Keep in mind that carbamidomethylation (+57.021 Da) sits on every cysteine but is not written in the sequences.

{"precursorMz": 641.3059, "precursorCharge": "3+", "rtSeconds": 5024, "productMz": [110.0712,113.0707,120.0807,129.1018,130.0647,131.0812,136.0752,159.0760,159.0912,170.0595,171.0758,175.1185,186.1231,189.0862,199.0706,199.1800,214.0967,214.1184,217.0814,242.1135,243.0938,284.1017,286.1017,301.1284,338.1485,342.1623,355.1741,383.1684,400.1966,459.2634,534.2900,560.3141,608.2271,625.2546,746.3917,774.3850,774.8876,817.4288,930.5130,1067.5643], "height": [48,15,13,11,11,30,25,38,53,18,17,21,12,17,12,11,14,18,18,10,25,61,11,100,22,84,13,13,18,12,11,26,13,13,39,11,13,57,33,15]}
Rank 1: ASTDSEYTHLAWTNVAR, high, 99%
Precursor error: -0.4 ppm | Bonds covered: 9 of 16 | Order not shown by the fragments: A1-S2, T3-D4, S5-T8, N14-A16
Interpreted peaks: 175.1185 (y1) | 459.2634 (y4) | 560.3141 (y5) | 746.3917 (y6) | 817.4288 (y7) | 930.5130 (y8) | 1067.5643 (y9) | 534.2900 (y9 2+) | 774.3850 (y13 2+) | 159.0760 (b2) | 242.1135 (b3-H2O) | 131.0812 (a2) | 171.0758 (ST-H2O internal) | 186.1231 (NV-CO internal) | 189.0862 (ST internal) | 199.0706 (TD-H2O internal) | 214.1184 (NV internal) | 217.0814 (TD internal) | 110.0712 (imm. H) | 136.0752 (imm. Y) | 159.0912 (imm. W) | 774.8876 (y13 2+ M+1)

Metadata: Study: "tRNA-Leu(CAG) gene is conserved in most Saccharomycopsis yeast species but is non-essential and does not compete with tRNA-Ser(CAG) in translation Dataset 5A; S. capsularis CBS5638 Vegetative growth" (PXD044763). The sample was obtained from Saccharomycopsis capsularis. Conditions of this sample: strain: CBS5638; material: cells; time: 3 days (vegetative growth); medium: YPD agar. Proteins were subjected to digestion with trypsin. Fragmentation: HCD; instrument: Q Exactive.